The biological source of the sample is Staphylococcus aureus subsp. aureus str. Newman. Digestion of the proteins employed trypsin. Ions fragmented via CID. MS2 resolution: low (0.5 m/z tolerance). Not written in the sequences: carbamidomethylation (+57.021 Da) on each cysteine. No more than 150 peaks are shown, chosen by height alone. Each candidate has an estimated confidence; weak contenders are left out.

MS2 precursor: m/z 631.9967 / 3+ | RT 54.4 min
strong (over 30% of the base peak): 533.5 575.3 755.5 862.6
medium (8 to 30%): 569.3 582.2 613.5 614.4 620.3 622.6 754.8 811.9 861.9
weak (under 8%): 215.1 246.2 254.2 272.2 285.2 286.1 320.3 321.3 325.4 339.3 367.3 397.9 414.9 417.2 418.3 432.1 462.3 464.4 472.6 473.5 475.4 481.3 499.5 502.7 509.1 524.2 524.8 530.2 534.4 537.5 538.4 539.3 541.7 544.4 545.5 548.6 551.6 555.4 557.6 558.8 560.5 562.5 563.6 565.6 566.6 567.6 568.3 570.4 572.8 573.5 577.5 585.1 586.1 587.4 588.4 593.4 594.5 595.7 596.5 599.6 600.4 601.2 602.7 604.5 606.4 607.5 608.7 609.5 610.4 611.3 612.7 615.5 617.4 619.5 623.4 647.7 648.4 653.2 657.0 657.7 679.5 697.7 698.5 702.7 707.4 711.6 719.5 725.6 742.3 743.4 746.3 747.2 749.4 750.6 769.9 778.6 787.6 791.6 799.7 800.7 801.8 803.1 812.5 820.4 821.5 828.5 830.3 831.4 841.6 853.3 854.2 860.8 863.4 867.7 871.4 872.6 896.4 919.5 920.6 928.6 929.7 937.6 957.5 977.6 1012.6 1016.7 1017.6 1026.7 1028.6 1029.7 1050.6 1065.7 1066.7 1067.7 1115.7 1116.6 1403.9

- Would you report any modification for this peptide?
  Yes. What should be reported: a heavy SILAC label on K15 and a heavy SILAC label on R16.

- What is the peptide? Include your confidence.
  GITINTSHIEYQTDK[Label:13C(6)15N(2)]R[Label:13C(6)15N(4)] (99%)

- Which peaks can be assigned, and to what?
  y(2)	321.3
y(9)(2+)	604.5
y(11)(2+)	698.5
y(12)(2+)	755.5
y(13)(2+)	811.9
y(14)(2+)	862.6
y(14)(3+)	575.3
b(3)	272.2
b(6)	600.4
b(10)	1066.7
b(10)(2+)	533.5
b(14)(2+)	787.6
y(14)-H2O(3+)	569.3
b(3)-H2O	254.2
b(4)-H2O	367.3
b(6)-H2O	582.2
b(10) 13C	1067.7

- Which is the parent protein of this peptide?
  Elongation factor Tu (tuf, A6QEK0), residues 60 to 75.

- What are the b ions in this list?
  b3, b6, b10 and b14.

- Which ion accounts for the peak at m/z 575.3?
  The signal at m/z 575.3 is annotated y(14)(3+): the last 14 residues (TINTSHIEYQTDKR), charge 3+.